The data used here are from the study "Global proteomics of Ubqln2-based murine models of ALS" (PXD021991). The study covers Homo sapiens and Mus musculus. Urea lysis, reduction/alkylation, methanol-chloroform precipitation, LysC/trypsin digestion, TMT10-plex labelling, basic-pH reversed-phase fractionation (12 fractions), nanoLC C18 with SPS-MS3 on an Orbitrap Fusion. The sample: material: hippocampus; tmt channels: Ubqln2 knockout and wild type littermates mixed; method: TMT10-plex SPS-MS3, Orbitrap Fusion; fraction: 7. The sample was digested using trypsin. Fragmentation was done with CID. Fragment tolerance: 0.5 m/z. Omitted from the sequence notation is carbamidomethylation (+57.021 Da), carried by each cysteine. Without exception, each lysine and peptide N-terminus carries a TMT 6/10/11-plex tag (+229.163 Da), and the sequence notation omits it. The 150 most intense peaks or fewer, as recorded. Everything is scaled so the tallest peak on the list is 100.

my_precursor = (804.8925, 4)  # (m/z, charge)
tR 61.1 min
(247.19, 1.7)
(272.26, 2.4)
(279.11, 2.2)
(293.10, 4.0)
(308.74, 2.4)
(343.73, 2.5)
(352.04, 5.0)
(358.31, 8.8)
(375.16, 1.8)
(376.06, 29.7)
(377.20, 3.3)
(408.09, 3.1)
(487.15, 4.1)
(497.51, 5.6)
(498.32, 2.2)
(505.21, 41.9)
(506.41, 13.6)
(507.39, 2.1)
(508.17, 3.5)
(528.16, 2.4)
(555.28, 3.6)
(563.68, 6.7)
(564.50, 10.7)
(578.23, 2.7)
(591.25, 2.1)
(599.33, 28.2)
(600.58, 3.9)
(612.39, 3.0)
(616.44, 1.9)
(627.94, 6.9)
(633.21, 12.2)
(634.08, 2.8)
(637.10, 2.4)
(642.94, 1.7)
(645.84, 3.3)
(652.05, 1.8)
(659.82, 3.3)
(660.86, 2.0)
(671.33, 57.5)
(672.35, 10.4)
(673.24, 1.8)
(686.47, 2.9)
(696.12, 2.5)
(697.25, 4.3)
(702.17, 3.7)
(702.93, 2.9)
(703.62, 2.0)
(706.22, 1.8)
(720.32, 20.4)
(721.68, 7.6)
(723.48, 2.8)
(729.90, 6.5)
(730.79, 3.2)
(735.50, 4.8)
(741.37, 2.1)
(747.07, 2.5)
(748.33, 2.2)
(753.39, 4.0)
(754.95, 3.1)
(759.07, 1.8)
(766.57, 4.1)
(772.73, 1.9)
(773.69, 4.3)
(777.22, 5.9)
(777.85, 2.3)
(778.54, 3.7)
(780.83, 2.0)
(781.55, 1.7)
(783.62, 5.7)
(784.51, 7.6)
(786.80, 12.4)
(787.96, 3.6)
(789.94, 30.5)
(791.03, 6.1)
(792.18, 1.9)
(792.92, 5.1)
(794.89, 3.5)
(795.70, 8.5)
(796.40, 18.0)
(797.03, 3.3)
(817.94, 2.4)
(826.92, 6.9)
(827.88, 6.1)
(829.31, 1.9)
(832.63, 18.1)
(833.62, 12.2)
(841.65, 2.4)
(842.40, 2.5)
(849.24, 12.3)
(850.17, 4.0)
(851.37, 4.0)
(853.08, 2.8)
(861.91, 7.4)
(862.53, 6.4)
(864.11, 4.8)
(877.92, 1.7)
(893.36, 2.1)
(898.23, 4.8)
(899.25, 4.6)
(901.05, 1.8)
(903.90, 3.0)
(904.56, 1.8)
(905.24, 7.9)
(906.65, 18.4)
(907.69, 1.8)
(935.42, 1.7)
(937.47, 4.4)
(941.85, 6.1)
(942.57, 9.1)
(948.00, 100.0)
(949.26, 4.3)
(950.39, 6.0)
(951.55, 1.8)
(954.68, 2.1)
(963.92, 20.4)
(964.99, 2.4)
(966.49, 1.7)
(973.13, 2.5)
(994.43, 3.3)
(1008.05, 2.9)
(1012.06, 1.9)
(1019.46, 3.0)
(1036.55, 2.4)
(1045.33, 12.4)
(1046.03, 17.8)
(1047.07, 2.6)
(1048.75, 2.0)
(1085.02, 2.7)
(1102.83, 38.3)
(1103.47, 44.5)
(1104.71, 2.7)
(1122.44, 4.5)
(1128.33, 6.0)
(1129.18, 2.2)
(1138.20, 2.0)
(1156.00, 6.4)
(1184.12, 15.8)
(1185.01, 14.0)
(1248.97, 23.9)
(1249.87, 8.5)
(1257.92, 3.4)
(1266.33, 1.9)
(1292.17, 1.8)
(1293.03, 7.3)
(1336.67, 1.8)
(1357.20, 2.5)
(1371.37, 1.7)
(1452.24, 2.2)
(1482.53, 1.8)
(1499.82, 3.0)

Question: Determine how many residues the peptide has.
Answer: 22 residues in total.

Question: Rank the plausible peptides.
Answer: QKPENAAGSPDEEDYDYESQEK (99%)

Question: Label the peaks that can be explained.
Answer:
358.31	b2 2+ or b1
376.06	y1
377.20	y1 iso1
505.21	y2
506.41	y2 iso1
564.50	y7 2+
599.33	b7 2+
633.21	y3
634.08	y3 iso1
671.33	b9 2+
720.32	y4
832.63	y11 2+ or b12-H2O 2+
849.24	y5
850.17	y5 iso1
906.65	b13 2+
963.92	b14 2+
1045.33	b15 2+
1046.03	y16 2+
1103.47	b16 2+
1248.97	b18 2+